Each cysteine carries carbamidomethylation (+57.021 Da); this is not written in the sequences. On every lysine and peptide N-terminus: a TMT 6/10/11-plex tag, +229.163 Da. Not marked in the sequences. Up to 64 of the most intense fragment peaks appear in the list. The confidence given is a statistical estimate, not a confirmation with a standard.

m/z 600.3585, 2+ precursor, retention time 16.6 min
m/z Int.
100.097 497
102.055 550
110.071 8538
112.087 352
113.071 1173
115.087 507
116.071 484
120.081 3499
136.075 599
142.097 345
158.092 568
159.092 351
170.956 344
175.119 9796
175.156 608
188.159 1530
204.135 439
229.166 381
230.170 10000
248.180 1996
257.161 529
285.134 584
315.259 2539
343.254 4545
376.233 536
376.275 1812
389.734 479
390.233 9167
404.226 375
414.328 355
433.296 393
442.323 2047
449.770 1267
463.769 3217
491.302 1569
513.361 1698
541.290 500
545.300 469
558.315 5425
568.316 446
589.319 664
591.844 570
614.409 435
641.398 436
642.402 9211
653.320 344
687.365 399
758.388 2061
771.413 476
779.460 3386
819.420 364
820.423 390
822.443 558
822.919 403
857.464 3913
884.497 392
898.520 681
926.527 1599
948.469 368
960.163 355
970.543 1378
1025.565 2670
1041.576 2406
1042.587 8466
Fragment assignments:
| m/z | ion |
|---|---|
| 175.119 | y1 |
| 558.315 | y4 |
| 687.365 | y5 |
| 758.388 | y6 |
| 857.464 | y7 |
| 343.254 | b1 |
| 442.323 | b2 |
| 513.361 | b3 |
| 642.402 | b4 |
| 779.460 | b5 |
| 390.233 | b5^2 |
| 926.527 | b6 |
| 463.769 | b6^2 |
| 158.092 | y1-NH3 |
| 257.161 | y2-NH3 |
| 404.226 | y3-NH3 |
| 541.290 | y4-NH3 |
| 315.259 | a1 |
| 414.328 | a2 |
| 614.409 | a4 |
| 591.844 | p-NH3^2 |
| 285.134 | internal-HF |
| 102.055 | E immonium |
| 110.071 | H immonium |
| 112.087 | R-NH3 immonium |
| 120.081 | F immonium |
| 230.170 | cleaved tag |
Top candidate: LVAEHFVR - confident
Mods: only the fixed ones
Chemical formula: C53[13C]4H91N14[15N]O13
Monoisotopic mass: 1198.7025 Da
Intensity explained: 70%
Bond coverage: 7 of 7

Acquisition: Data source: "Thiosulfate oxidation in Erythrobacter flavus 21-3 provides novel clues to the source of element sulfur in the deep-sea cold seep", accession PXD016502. Sample species: Qipengyuania flava. Cells lysed in 8 M urea with sonication, reduced, alkylated and digested with trypsin; TMT labelled; high-pH reversed-phase fractionation into 18 fractions; nanoLC-MS/MS on a Q Exactive Plus with an EASY-nLC 1000. Digested with trypsin. Tandem mass spectra were obtained on Q Exactive Plus by means of HCD fragmentation.